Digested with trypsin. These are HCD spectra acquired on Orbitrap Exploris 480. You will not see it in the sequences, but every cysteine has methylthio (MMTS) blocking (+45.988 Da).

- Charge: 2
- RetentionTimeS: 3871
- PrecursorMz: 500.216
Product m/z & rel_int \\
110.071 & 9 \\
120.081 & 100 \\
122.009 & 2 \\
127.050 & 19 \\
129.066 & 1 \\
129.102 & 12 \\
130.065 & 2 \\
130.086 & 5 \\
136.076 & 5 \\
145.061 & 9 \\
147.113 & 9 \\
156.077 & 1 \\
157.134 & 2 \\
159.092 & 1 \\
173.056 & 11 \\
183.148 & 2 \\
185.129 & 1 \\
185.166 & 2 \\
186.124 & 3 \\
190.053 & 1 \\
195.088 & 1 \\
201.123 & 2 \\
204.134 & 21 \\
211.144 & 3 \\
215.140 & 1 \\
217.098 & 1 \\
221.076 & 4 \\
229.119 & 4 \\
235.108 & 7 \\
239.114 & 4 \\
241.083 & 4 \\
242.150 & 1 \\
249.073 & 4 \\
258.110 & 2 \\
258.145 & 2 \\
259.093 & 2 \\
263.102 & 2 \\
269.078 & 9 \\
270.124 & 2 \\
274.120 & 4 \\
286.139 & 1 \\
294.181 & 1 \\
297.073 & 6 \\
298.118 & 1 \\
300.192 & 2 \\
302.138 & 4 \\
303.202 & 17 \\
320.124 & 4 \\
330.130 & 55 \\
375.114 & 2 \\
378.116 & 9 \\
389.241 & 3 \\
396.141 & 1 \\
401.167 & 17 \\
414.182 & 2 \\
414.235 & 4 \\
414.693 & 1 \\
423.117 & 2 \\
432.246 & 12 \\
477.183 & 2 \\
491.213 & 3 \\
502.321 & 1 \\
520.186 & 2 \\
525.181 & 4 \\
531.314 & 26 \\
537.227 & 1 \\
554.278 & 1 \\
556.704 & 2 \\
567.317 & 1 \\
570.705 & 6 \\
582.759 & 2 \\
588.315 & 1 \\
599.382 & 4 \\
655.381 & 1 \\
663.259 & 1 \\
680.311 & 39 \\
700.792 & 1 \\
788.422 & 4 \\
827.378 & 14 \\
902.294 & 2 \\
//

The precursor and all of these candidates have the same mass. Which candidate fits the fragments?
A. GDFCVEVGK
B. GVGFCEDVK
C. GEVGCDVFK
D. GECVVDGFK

GDFCVEVGK, listed as A. b and y ions that find a matching peak: 9 for A, 2 for B, 3 for C and 2 for D.

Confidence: near certain
Matched peaks: 147.113 [y(1)]; 204.134 [y(2)]; 303.202 [y(3)]; 432.246 [y(4)]; 531.314 [y(5)]; 680.311 [y(6)]; 827.378 [y(7)]; 173.056 [b(2)]; 320.124 [b(3)]; 129.102 [y(1)-18]; 130.086 [y(1)-17]; 186.124 [y(2)-18]; 414.235 [y(4)-18]; 145.061 [a(2)]; 491.213 [p-18(2+)]; 201.123 [internal VE-28]; 221.076 [internal CV-28]; 229.119 [internal VE]; 235.108 [internal DF-28]; 249.073 [internal CV]; 263.102 [internal DF]; 269.078 [internal FC-28]; 286.139 [internal EVG]; 297.073 [internal FC]; 378.116 [internal CVE]; 396.141 [internal FCV]; 477.183 [internal CVEV]; 525.181 [internal FCVE]; 120.081 [Imm-F]